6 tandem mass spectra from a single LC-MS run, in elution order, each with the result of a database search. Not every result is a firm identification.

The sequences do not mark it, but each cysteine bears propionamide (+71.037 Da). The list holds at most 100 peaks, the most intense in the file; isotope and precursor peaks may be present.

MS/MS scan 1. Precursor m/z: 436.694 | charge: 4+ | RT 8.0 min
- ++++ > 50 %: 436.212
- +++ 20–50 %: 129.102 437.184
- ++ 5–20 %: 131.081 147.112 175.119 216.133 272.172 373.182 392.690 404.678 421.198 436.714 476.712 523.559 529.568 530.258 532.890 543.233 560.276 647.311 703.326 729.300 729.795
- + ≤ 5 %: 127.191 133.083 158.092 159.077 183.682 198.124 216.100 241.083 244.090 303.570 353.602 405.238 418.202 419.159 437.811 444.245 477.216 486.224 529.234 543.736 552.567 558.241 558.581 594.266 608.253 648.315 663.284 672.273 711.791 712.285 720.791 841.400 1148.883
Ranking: {"ASKNEEDEGHSNSSPR": "99%"}
Explained intensity: 36%; Cleavages seen: 12 of 15; Organism: Bos taurus; Neutral mass: 1742.747 Da; Peptide ends: one end was not made by the enzyme
Matched peaks: 647.311 y6, 543.233 y10^2+, 175.119 y1, 560.276 y5, 421.198 y8^2+, 392.690 y7^2+, 530.258 b5, 729.795 y13^2+ isotope, 476.712 y9-H2O^2+, 272.172 y2, 216.133 internal-SK, 131.081 a2, 729.300 y13^2+, 529.568 y14^3+ isotope, 648.315 y6 isotope, 158.092 y1-NH3, 543.736 y10^2+ isotope, 720.791 y13-NH3^2+, 558.241 y15^3+, 529.234 y14^3+, 159.077 b2, 841.400 y8, 672.273 y12^2+, 558.581 y15^3+ isotope, 198.124 internal-SK-H2O, 477.216 y9-H2O^2+ isotope

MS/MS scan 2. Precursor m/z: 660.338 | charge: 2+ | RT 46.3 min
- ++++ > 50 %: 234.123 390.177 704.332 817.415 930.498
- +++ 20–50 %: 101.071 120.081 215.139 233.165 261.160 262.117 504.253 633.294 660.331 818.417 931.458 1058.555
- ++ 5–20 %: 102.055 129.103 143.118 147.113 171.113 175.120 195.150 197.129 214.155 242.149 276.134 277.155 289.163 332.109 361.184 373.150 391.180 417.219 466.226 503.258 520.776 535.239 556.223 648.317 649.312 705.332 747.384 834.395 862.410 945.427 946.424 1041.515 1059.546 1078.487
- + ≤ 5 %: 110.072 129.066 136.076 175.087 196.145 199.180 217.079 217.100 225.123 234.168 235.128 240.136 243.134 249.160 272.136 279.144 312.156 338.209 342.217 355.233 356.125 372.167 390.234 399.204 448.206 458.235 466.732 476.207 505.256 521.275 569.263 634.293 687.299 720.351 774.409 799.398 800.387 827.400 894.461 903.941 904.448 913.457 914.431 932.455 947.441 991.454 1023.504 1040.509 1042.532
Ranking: {"NFQILAESQNR": "99%"}
Explained intensity: 60%; Cleavages seen: 9 of 10; Organism: Bos taurus; Neutral mass: 1318.661 Da; Peptide ends: one end was not made by the enzyme
Matched peaks: 817.415 y7, 704.332 y6, 390.177 b3, 930.498 y8, 234.123 a2, 101.071 imm Q, 120.081 imm F, 504.253 y4, 633.294 y5, 1058.555 y9, 262.117 b2, 818.417 y7 isotope, 520.776 y9-H2O^2+, 373.150 b3-NH3, 503.258 b4, 276.134 internal-FQ, 391.180 b3 isotope, 705.332 y6 isotope, 242.149 internal-QI, 214.155 internal-QI-CO, 175.120 y1, 417.219 y3, 102.055 imm E, 289.163 y2, 634.293 y5 isotope, 800.387 y7-NH3, 372.167 b3-H2O, 521.275 y9-H2O^2+ isotope, 235.128 a2 isotope, 687.299 y6-NH3, 799.398 b7-NH3, 355.233 internal-QIL, 272.136 y2-NH3, 505.256 y4 isotope

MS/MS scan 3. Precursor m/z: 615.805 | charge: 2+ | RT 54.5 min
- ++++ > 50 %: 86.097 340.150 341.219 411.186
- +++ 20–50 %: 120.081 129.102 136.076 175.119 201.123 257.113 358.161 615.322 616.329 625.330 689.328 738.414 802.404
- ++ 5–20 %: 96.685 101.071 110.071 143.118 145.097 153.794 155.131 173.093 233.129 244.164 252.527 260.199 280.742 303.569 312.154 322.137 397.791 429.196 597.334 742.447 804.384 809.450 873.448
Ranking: {"[Formyl]-DLTALSNM[Oxidation]PPK": "90%"}
Explained intensity: 64%; Cleavages seen: 6 of 10; Neutral mass: 1229.595 Da
Matched peaks: 86.097 imm L/I, 340.150 b3-H2O, 341.219 y3, 411.186 b4-H2O, 689.328 y6, 802.404 y7, 738.414 y7-CH4SO, 358.161 b3, 129.102 y1-H2O, 201.123 internal-LS, 625.330 y6-CH4SO, 257.113 b2, 244.164 y2, 873.448 y8, 809.450 y8-CH4SO, 429.196 b4, 173.093 internal-TA, 145.097 internal-TA-CO

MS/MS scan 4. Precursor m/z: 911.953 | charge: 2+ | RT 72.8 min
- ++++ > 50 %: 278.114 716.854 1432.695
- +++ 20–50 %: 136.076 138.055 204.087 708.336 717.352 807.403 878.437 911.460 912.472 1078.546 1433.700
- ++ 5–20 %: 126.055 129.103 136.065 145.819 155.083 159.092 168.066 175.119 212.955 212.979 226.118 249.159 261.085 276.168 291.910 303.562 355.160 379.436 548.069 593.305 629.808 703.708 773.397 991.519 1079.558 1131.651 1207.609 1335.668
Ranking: {"YNLPGAESLAVDW[Dioxidation]VTR": "90%"}
Explained intensity: 70%; Cleavages seen: 12 of 15; Organism: Bos taurus; Neutral mass: 1821.891 Da
Matched peaks: 278.114 b2, 1432.695 y13, 716.854 y13^2+, 878.437 y7, 1078.546 y9, 136.076 imm Y, 1433.700 y13 isotope, 717.352 y13^2+ isotope, 708.336 y5, 807.403 y6, 1335.668 y12, 593.305 y4, 773.397 y14^2+, 355.160 internal-PGAE, 991.519 y8, 1207.609 y10, 226.118 internal-PGA, 261.085 b2-NH3, 175.119 y1, 1079.558 y9 isotope, 155.083 internal-PG, 276.168 y2, 159.092 imm W

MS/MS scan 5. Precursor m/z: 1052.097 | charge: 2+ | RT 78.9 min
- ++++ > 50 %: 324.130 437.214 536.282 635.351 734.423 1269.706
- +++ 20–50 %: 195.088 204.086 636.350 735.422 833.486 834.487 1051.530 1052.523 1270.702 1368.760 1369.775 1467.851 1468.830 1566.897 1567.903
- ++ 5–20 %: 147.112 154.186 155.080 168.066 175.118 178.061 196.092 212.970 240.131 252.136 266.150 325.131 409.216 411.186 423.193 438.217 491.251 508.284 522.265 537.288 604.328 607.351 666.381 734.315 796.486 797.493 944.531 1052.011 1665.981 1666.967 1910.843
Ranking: {"GHEIVVVVPEVNLLLQESK selected as M+1": "99%"}
Explained intensity: 74%; Cleavages seen: 11 of 18; Organism: Bos taurus; Neutral mass: 2102.179 Da (M+1 peak)
Matched peaks: 1269.706 y11, 324.130 b3, 536.282 b5, 635.351 b6, 437.214 b4, 734.423 b7, 1270.702 y11 isotope, 195.088 b2, 1368.760 y12, 833.486 b8, 1467.851 y13, 636.350 b6 isotope, 1567.903 y14 isotope, 735.422 b7 isotope, 834.487 b8 isotope, 1566.897 y14, 604.328 y5, 491.251 y4, 537.288 b5 isotope, 508.284 a5, 1665.981 y15, 438.217 b4 isotope, 325.131 b3 isotope, 944.531 y8, 666.381 internal-PEVNLL, 607.351 a6, 196.092 b2 isotope, 147.112 y1

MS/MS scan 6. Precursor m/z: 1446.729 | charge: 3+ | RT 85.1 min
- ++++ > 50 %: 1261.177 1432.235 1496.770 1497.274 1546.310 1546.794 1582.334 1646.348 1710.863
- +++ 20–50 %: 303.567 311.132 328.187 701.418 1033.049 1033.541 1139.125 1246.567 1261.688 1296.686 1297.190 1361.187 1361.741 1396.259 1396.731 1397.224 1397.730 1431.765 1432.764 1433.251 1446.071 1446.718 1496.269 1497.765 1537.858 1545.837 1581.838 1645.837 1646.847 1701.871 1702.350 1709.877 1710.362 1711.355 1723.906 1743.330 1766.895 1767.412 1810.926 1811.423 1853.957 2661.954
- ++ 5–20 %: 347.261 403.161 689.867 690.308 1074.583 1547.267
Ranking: {"VEVECSSLQEAVEAAEAGADLVLLDN[Deamidated]FRPEELHPTAATLK selected as M+1": "80%", "VEVECSSLQEAVEAAEAGADLVLLDNFRPEELHPTAATLK selected as M+2": "10%"}
Organism: Bos taurus; Neutral mass: 4337.165 Da (M+1 peak)
Matched peaks for the first candidate: 1496.770 y28^2+, 1582.334 y30^2+ isotope, 1432.235 y27^2+, 1546.310 y29^2+, 1261.177 y23^2+, 1497.274 y28^2+ isotope, 1396.731 y26^2+, 701.418 y7, 1701.871 y32-NH3^2+, 1497.765 y28^2+ 2nd isotope, 1581.838 y30^2+, 1296.686 y24^2+, 1766.895 y33^2+, 1853.957 y35^2+, 1397.224 y26^2+ isotope, 1297.190 y24^2+ isotope, 1261.688 y23^2+ isotope, 1361.187 y25^2+, 1397.730 y26^2+ 2nd isotope, 1246.567 b11, 328.187 b3, 1074.583 y19-NH3^2+

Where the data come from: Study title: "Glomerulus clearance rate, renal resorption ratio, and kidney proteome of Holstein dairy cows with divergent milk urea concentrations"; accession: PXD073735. Species: Bos taurus. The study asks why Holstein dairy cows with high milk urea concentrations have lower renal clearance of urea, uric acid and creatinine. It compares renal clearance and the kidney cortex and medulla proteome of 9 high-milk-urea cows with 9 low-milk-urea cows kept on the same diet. Digestion enzyme: trypsin. Spectra were acquired on Q Exactive HF.